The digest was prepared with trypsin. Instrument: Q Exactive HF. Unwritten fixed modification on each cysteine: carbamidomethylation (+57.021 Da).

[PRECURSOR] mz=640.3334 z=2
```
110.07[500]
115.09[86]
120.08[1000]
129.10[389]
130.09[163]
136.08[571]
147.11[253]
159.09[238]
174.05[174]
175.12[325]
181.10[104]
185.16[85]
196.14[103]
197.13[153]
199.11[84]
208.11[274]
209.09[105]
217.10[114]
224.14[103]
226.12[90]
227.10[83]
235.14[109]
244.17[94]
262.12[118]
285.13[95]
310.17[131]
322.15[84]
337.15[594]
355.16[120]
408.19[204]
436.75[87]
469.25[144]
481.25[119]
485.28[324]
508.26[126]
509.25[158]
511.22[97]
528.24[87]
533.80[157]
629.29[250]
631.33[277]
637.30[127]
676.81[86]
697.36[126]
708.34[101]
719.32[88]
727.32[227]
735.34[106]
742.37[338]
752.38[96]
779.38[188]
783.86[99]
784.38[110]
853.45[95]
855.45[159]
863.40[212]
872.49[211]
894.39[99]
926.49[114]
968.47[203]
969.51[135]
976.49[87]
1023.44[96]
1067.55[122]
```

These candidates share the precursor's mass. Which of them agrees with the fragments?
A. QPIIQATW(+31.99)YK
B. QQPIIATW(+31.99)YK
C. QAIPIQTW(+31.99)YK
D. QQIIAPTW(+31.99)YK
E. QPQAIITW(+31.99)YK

Answer E: QPQAIITW(+31.99)YK. b and y ions with a match: 5 for A, 5 for B, 4 for C, 4 for D and 8 for E.

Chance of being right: 0.90
Explained peaks: 129.10 (y1-H2O) | 130.09 (y1-NH3) | 136.08 (imm Y) | 147.11 (y1) | 159.09 (imm W) | 208.11 (b2-H2O) | 209.09 (b2-NH3) | 226.12 (b2) | 310.17 (y2) | 337.15 (b3-NH3) | 408.19 (b4-NH3) | 511.22 (y3-NH3) | 528.24 (y3) | 629.29 (y4) | 631.33 (p-H2O(2+)) | 742.37 (y5) | 855.45 (y6) | 926.49 (y7)